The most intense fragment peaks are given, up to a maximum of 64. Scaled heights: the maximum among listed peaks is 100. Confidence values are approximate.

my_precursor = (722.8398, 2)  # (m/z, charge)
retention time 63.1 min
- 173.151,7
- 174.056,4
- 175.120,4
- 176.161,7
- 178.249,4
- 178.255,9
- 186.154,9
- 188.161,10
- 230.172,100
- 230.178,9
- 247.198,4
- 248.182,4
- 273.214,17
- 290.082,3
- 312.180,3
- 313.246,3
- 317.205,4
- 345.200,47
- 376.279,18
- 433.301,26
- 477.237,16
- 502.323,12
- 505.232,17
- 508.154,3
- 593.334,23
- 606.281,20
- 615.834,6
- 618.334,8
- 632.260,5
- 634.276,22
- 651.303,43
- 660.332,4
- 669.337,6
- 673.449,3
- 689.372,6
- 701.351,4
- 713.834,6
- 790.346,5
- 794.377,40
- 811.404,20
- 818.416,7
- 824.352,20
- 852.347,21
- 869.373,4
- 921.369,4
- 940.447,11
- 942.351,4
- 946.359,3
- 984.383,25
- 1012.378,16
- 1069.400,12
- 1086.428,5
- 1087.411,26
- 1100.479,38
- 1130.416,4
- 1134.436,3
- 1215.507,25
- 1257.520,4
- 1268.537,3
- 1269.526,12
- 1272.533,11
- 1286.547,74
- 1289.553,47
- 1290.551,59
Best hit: [+229.1629]-DC[+57.0215]EW[+31.9898]C[+57.0215]GK[+229.1629] 90%
PTMs: a TMT 6/10/11-plex tag on the N-terminus, carbamidomethylation on C2, dioxidation on W4, carbamidomethylation on C5 and a TMT 6/10/11-plex tag on K7; Chemical formula: C54[13C]8H95N13[15N]2O20S2; Monoisotopic mass: 1443.6528 Da; Mass error: +8.5 ppm; Bonds covered: 6 of 6; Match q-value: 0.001; Protein: Elongation factor Tu (tuf, B8G1W4); Species: Desulfitobacterium hafniense; Precursor neutral mass: 1443.665 Da; Residues the ladder does not order: none
Peaks accounted for:
- 230.17: tag ion
- 345.20: b(1)
- 794.38: y(4)-17
- 1100.48: y(6)
- 433.30: y(2)
- 984.38: a(5)
- 593.33: y(3)
- 634.28: b(3)
- 852.35: b(4)
- 606.28: a(3)
- 811.40: y(4)
- 824.35: a(4)
- 376.28: y(1)
- 505.23: b(2)
- 477.24: a(2)
- 1012.38: b(5)
- 1069.40: b(6)
- 940.45: y(5)
- 713.83: parent-18^2+
- 317.21: a(1)
- 508.15: internal-C[+57.0215]EW[+31.9898]

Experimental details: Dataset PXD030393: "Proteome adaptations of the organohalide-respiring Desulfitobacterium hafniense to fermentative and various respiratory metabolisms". Organism(s): Desulfitobacterium hafniense DCB-2. Sample details: strain: DCB-2; material: cells; extract: OFF-Gel peptide fraction; fraction: 01. Digestion of the proteins employed trypsin. The mass spectrometer used was Orbitrap Fusion Lumos, with HCD as the fragmentation method.